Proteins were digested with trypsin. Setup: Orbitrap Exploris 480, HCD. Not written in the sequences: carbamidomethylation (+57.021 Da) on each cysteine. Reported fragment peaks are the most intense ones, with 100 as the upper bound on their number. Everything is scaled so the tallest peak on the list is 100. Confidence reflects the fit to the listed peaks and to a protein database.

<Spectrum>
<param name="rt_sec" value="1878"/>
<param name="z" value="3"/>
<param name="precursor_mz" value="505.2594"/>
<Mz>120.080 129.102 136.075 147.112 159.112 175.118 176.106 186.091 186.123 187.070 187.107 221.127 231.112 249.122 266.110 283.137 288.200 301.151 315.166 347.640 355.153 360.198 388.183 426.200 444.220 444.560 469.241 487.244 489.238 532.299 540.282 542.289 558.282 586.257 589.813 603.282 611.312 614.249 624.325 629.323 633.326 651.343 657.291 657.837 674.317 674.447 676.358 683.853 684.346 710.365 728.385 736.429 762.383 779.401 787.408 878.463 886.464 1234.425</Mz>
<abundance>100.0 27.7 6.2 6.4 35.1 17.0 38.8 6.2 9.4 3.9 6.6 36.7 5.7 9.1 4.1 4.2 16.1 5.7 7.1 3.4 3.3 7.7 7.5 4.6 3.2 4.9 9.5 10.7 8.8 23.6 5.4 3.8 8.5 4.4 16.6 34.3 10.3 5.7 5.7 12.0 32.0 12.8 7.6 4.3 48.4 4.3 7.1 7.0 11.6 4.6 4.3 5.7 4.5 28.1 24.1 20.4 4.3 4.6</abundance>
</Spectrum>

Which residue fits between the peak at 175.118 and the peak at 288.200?
A difference of 113.082 is observed; it matches leucine or isoleucine (L/I), residue mass 113.084.

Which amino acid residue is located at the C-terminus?
It is arginine (R).

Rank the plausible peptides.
{"FTSN(deam)GKVQFSEIR": "99%"}

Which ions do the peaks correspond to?
- y1 +R, 175.118
- y2 +I, 288.200
- y5 +FSE, 651.343
- y6 +Q, 779.401
- y7 +V, 878.463
- y9++ +GK, 532.299
- y10++ +N(deam), 589.813
- y11++ +S, 633.326
- y12++ +T, 683.853
- b2 +FT, 249.122
- y4-NH3, 487.244
- y6-NH3, 762.383
- y11-H2O++, 624.325
- b2-H2O, 231.112
- a2, 221.127
- GK internal, 186.123
- N(deam)GK internal, 301.151
- SN(deam)GK internal, 388.183
- F immonium, 120.080

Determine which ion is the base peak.
m/z: 120.080 | Ion: F immonium | Description: the immonium ion of phenylalanine

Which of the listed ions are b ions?
b2.

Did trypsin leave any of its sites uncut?
1; cleavage was missed after K6.

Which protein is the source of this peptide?
Vitellogenin-2 (vit-2, P05690), residues 798 to 810.